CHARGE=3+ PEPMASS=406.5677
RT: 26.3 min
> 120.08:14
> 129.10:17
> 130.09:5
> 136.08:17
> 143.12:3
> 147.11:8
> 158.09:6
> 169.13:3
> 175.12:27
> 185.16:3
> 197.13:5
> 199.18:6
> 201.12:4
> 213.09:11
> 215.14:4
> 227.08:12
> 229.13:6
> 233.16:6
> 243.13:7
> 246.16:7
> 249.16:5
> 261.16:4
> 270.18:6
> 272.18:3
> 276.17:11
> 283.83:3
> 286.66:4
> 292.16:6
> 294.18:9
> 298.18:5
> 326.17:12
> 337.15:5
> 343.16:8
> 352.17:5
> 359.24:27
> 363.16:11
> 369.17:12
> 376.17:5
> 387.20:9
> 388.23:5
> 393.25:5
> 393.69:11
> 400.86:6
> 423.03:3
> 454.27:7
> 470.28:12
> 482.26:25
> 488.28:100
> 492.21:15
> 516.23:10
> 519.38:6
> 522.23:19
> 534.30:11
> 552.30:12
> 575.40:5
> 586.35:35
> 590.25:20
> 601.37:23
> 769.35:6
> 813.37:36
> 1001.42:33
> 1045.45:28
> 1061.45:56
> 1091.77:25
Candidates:
  YKPDIIEIAR [firm]
Modified residues: none
Calculated monoisotopic mass: 1216.6816 Da
Mass error: -0.2 ppm
Matched intensity: 30%
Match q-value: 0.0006
Taxon: Chlamydomonas reinhardtii
Neutral mass: 1216.681 Da
Stretches of unproven order: Y1-K2, P3-I5
Peak annotations: 136.08 = immonium Y | 158.09 = y1-NH3 | 175.12 = y1 | 229.13 = y2-NH3 | 246.16 = y2 | 292.16 = b2 | 326.17 = internal-PDI | 359.24 = y3 | 454.27 = internal-KPDI | 470.28 = y4-H2O | 488.28 = y4 | 601.37 = y5

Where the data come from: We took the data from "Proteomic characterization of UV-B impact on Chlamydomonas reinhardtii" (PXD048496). Species of origin: Chlamydomonas reinhardtii. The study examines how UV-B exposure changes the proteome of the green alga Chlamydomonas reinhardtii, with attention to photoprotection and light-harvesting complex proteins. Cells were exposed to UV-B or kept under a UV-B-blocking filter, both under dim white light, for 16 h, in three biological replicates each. Sample conditions: material: cells, membrane-enriched pellet; treatment: control (UV-B blocked); time: 16 h; medium: High Salt Medium. Digestion of the proteins employed trypsin. Instrument used: Q Exactive HF.